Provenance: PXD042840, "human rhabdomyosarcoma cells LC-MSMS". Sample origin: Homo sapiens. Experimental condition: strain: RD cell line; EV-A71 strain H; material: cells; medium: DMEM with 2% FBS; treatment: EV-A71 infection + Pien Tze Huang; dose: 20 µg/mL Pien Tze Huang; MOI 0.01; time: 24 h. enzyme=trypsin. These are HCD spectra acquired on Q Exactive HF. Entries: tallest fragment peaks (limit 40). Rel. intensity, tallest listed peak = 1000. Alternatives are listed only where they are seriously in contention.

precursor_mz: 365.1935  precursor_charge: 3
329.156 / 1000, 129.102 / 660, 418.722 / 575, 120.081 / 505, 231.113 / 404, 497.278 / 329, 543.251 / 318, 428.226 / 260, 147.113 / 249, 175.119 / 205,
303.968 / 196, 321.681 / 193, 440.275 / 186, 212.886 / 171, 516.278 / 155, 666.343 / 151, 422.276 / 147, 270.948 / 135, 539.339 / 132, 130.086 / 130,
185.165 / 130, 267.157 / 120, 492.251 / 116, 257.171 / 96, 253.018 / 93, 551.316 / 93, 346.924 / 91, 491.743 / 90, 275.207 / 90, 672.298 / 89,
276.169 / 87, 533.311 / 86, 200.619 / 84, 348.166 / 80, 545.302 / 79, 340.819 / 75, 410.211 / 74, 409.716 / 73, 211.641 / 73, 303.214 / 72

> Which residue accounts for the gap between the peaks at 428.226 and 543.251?
The match is aspartate (D): gap 115.025, residue mass 115.027.

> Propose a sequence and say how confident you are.
RGDVDEFKK
Chance of being right: 99%
Alternatives: none found

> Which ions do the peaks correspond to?
120.081 → F immonium
129.102 → y1-18
130.086 → y1-17
147.113 → y1
211.641 → y3^2
267.157 → y4-18^2
275.207 → y2
276.169 → internal FK
329.156 → b3
410.211 → b4-18
422.276 → y3
428.226 → b4
533.311 → y4-18
543.251 → b5
551.316 → y4
666.343 → y5
672.298 → b6

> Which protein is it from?
Protein FAM118B (FAM118B, Q9BPY3), residues 280 to 288.

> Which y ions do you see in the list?
y1, y2, y3, y4 and y5.